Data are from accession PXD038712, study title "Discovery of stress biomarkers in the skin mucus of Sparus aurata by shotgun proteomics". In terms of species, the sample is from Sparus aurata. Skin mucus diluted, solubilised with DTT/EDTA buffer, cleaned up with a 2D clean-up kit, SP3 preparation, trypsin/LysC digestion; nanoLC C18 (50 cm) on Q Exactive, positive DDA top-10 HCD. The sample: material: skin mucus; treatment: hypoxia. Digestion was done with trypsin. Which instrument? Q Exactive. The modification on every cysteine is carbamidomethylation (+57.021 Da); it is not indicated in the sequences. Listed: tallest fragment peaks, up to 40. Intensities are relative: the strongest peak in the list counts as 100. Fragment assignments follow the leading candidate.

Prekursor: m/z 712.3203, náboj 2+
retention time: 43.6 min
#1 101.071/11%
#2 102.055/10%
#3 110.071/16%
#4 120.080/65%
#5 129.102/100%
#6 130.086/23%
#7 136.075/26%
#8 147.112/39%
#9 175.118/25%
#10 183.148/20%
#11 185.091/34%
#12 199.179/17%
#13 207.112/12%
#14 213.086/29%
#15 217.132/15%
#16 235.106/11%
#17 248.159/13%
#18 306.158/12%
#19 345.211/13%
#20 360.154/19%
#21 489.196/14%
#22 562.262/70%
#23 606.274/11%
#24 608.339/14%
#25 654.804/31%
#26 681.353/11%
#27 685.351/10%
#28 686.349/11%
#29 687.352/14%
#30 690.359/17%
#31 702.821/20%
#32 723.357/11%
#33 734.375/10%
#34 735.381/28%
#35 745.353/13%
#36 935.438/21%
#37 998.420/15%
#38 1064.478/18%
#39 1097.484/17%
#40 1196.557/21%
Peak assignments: y(1) +K 147.112; y(2) +T 248.159; y(5) +PGC 562.262; y(6) +K 690.359; y(8) +NM 935.438; y(9) +E 1064.478; y(10)^2 +F 606.274; y(11)^2 +P 654.804; b(2) +DP 213.086; b(3) +F 360.154; b(4) +E 489.196; y(1)-H2O 129.102; y(1)-NH3 130.086; a(2) 185.091; Imm-E 102.055; Imm-F 120.080
ID: DPFENMKPGCTK (0.99)
Mods: only the fixed ones
Calculated monoisotopic mass: 1422.6272 Da
Matched intensity: 58%
Protein: Zinc finger protein 185 with LIM domain (znf185, A0A671VRK1)
Protein positions: 272-283
Species: Sparus aurata
Neutral mass: 1422.626 Da
Residues the ladder does not order: N5-M6, P8-C10